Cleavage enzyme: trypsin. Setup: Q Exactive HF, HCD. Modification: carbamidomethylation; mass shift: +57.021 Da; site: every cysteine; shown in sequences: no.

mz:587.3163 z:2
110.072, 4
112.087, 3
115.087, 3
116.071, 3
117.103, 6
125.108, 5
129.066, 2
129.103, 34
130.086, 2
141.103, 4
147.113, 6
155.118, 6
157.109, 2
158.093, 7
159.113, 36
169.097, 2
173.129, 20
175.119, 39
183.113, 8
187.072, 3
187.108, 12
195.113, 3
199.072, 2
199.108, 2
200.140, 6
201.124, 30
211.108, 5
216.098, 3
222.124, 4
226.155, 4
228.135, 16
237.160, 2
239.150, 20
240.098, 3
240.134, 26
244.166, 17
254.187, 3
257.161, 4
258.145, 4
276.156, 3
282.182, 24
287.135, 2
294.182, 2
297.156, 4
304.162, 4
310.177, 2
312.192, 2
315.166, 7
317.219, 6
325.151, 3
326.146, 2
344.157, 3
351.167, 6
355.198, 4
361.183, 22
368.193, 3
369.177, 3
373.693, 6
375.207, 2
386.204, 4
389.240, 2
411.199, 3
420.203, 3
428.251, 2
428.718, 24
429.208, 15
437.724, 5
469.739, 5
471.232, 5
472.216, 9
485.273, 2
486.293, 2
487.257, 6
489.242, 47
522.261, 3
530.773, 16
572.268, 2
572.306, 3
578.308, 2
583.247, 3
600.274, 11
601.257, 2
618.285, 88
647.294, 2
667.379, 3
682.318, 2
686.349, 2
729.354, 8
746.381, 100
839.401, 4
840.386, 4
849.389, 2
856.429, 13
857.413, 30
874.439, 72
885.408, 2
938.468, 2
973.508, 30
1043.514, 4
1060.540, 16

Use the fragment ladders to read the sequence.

Taking the precursor at m/z 587.3163 with its charge of 2+, we get a neutral mass of 1172.618 Da.

In the y series, reading runs from the C-terminus and begins at water plus a proton (19.018):
y1 175.119: +156.101 = R
y2 304.162: +129.043 = E
y3 361.183: +57.021 = G
y4 489.242: +128.059 = Q
y5 618.285: +129.043 = E
y6 746.381: +128.096 = K
y7 874.439: +128.058 = Q
y8 973.508: +99.069 = V
y9 1060.540: +87.032 = S
Taking the last y ion from MH+ leaves 113.09 = L/I

We read the b series from the N-terminus, starting from a proton (1.007):
b2 201.124: +200.117 = a mass that would fit L/I + S, or T + V
b4 428.251: +227.127 = a mass that would fit A + R, or L/I + N, or Q + V

Match: LSVQKEQGER, calculated mass 1172.615 Da. These steps cannot tell L from I.

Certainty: very high
Identified fragments:
175.119	y1
304.162	y2
361.183	y3
489.242	y4
618.285	y5
746.381	y6
373.693	y6^2
874.439	y7
437.724	y7^2
973.508	y8
487.257	y8^2
1060.540	y9
530.773	y9^2
201.124	b2
428.251	b4
157.109	y1-H2O
158.093	y1-NH3
287.135	y2-NH3
344.157	y3-NH3
471.232	y4-H2O
472.216	y4-NH3
600.274	y5-H2O
601.257	y5-NH3
729.354	y6-NH3
856.429	y7-H2O
857.413	y7-NH3
428.718	y7-H2O^2
429.208	y7-NH3^2
1043.514	y9-NH3
522.261	y9-NH3^2
183.113	b2-H2O
282.182	b3-H2O
667.379	b6-H2O
173.129	a2
578.308	prec-H2O^2
159.113	int(SV-CO)
169.097	int(SV-H2O)
187.072	int(GE)
187.108	int(SV)
200.140	int(VQ-CO)
228.135	int(VQ)
240.134	int(KE-H2O)
257.161	int(QK)
258.145	int(KE)
297.156	int(SVQ-H2O)
315.166	int(SVQ)
368.193	int(QKE-H2O)
386.204	int(QKE)
485.273	int(VQKE)
112.087	imm R-NH3